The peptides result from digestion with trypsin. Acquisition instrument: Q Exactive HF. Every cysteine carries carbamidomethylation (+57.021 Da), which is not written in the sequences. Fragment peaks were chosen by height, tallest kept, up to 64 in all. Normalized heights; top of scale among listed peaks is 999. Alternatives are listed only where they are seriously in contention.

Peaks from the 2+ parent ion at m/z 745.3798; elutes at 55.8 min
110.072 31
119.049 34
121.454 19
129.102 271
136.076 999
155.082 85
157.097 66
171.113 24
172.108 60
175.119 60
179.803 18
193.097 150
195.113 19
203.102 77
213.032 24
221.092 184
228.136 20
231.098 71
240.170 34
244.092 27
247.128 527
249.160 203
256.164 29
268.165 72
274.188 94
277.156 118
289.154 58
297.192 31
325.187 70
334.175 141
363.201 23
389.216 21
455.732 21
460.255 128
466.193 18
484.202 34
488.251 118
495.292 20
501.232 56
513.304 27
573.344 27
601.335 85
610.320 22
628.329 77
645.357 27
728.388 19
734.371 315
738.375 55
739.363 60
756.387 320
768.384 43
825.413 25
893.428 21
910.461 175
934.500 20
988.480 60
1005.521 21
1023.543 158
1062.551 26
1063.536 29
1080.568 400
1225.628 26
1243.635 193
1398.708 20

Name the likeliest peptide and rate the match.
{"VGVKEDQPGLGYLD": "99%"}

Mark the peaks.
247.13 y2 | 734.37 y7 | 157.10 b2 | 256.16 b3 | 513.30 b5 | 628.33 b6 | 756.39 b7 | 910.46 b9 | 455.73 b9^2 | 1023.54 b10 | 1080.57 b11 | 1243.64 b12 | 495.29 b5-H2O | 610.32 b6-H2O | 738.38 b7-H2O | 739.36 b7-NH3 | 893.43 b9-NH3 | 1062.55 b11-H2O | 1063.54 b11-NH3 | 1225.63 b12-H2O | 129.10 a2 | 728.39 a7 | 155.08 int. PG | 171.11 int. GL | 193.10 int. GY-CO | 221.09 int. GY | 228.14 int. GLG | 244.09 int. DQ | 249.16 int. YL-CO | 268.17 int. PGL | 277.16 int. YL | 325.19 int. PGLG | 334.18 int. LGY | 488.25 int. PGLGY | 501.23 int. KEDQ | 601.34 int. PGLGYL | 136.08 Imm-Y

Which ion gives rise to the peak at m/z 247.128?
The peak at m/z 247.128 is the ion y2, which here means the last 2 residues (LD), charge 1+.

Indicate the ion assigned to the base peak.
The ion observed at m/z 136.076 is Imm-Y. It represents the immonium ion of tyrosine.

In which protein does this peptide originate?
ABC transporter substrate-binding protein (MTE01_06400, A0A4Y3QHR8, Microbacterium testaceum), residues 71 to 84 (other genes whose proteins hold it: 3).